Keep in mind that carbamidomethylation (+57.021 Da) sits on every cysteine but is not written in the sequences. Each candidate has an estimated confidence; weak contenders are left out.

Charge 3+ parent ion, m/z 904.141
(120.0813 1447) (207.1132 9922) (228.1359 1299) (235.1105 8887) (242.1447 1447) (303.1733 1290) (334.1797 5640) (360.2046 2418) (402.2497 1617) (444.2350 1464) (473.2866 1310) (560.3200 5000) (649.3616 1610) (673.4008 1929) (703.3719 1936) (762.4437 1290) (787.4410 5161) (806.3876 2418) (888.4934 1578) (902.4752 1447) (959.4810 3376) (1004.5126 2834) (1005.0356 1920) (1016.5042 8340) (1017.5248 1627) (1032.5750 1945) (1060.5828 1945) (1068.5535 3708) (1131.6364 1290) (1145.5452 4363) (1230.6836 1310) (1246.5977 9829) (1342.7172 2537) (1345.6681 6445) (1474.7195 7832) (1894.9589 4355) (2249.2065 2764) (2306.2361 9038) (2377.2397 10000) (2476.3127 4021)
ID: SFVAGLQLGLLHEVTEGGDNLSIGQR, near certain
Modifications: none
Calculated monoisotopic mass: 2709.4086 Da
Matched intensity: 85%
Bonds covered: 21 of 25
Observed mass: 2709.401 Da
Stretches of unproven order: S1-F2, G9-L11, Q25-R26
Ion assignments:
  120.0813 imm F
  207.1132 a2
  228.1359 int. NL
  235.1105 b2
  303.1733 y2
  334.1797 b3
  360.2046 y3
  473.2866 y4
  560.3200 y5
  673.4008 y6
  703.3719 b7
  787.4410 y7
  806.3876 y15²⁺
  902.4752 y8
  959.4810 y9
  1004.5126 y19²⁺
  1016.5042 y10
  1068.5535 y20²⁺
  1145.5452 y11
  1246.5977 y12
  1345.6681 y13
  1474.7195 y14
  1894.9589 y18
  2249.2065 y21
  2306.2361 y22
  2377.2397 y23
  2476.3127 y24

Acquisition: Protein digestion was performed with trypsin.